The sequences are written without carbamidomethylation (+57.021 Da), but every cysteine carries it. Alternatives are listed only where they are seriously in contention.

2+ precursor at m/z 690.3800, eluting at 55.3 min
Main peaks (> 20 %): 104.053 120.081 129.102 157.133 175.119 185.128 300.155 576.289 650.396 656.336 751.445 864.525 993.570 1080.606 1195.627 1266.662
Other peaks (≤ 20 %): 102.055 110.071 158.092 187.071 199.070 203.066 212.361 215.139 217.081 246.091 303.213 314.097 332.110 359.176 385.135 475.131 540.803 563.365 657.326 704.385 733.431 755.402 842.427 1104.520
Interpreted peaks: 175.119 y1+ +R | 303.213 y2+ +K | 563.365 y4+ +FI | 650.396 y5+ +S | 751.445 y6+ +T | 864.525 y7+ +L | 993.570 y8+ +E | 1080.606 y9+ +S | 540.803 y9++ | 1195.627 y10+ +D | 1266.662 y11+ +A | 185.128 b2+ +IA | 300.155 b3+ +D | 158.092 y1-NH3+ | 733.431 y6-H2O+ | 157.133 a2+ | 187.071 int(AD) | 199.070 int(SE-H2O) | 203.066 int(DS) | 215.139 int(LT) | 217.081 int(SE) | 314.097 int(DSE-H2O) | 332.110 int(DSE) | 102.055 imm E | 120.081 imm F
Proposed sequence: IADSELTSFIKR (99%)
PTMs: none
Precursor error: -0.1 ppm
Matched intensity: 71%
Bond coverage: 10 of 11
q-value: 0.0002
From protein: 30S ribosomal protein S1 (SAMN04488557_0384, A0A1I7MV01)
Location: 481-492
Neutral mass: 1378.745 Da
Residues whose order the peaks leave open: F9-I10

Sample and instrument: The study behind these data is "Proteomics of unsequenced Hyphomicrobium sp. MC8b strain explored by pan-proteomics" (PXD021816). Sample organism: Hyphomicrobium sp. MC8b. Conditions of this sample: strain: MC8b; material: cells; medium: mineral minimal medium; time: exponential phase; genome: PRJEB40967. Protease used: trypsin. Mass spectrometer: Q Exactive HF.